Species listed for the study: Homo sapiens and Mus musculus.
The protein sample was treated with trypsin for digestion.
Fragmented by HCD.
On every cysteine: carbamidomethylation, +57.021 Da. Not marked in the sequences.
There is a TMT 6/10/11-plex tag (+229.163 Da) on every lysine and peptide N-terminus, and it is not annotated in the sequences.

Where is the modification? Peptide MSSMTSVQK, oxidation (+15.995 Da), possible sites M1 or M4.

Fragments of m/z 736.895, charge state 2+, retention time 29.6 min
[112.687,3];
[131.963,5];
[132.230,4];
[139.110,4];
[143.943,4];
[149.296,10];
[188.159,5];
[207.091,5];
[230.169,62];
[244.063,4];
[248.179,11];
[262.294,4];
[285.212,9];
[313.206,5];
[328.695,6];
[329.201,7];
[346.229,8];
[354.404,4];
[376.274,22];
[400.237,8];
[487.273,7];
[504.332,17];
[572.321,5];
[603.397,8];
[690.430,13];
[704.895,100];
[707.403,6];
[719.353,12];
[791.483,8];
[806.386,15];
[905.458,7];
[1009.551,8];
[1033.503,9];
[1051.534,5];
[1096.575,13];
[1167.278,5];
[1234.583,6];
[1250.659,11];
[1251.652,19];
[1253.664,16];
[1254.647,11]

It sits on M1: M(+15.99)SSMTSVQK. On the basis of y7 at 1009.551 and y8 at 1096.575, the site that fits is M1, not M4.

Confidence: 99%
Annotated peaks: 376.274 -> y1; 504.332 -> y2; 603.397 -> y3; 690.430 -> y4; 791.483 -> y5; 1009.551 -> y7; 1096.575 -> y8; 400.237 -> b2-CH4SO; 719.353 -> b5-CH4SO; 806.386 -> b6-CH4SO; 905.458 -> b7-CH4SO; 704.895 -> precursor-CH4SO^2+; 230.169 -> intact tag